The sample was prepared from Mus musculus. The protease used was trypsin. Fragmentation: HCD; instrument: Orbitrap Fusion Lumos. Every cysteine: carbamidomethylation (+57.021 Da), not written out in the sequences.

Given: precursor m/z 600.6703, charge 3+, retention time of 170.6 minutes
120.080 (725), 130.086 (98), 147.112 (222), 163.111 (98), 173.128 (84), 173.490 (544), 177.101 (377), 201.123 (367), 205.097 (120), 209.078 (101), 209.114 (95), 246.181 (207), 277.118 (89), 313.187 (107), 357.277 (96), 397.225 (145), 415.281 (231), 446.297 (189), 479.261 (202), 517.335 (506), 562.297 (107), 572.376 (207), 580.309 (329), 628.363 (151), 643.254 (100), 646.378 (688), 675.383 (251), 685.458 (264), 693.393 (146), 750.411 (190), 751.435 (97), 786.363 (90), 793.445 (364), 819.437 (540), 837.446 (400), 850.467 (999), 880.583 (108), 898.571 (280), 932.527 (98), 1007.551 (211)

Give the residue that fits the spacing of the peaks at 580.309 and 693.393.
That is a gap of 113.084, so it matches leucine or isoleucine (L/I) (residue mass 113.084).

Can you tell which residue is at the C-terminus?
That is lysine (K).

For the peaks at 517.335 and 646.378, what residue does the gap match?
Gap 129.043: glutamate (E), residue mass 129.043.

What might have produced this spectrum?
DIIHTIGSLGFEASLVK
Confidence: 99%

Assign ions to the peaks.
147.112 (y1 +K), 246.181 (y2 +V), 446.297 (y4 +SL), 517.335 (y5 +A), 646.378 (y6 +E), 793.445 (y7 +F), 397.225 (y7(2+)), 850.467 (y8 +G), 479.261 (b4), 580.309 (b5 +T), 693.393 (b6 +I), 750.411 (b7 +G), 837.446 (b8 +S), 1007.551 (b10 +LG), 130.086 (y1-NH3), 628.363 (y6-H2O), 562.297 (b5-H2O), 675.383 (b6-H2O), 819.437 (b8-H2O), 932.527 (b9-H2O), 201.123 (a2), 177.101 (int GF-CO), 205.097 (int GF), 277.118 (int FE), 120.080 (F immonium)

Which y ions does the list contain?
y1, y2, y4, y5, y6, y7 and y8.

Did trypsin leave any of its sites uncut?
No, none.

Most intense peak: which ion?
mz=850.467; ion=y8; description=the last 8 residues (GFEASLVK), charge 1+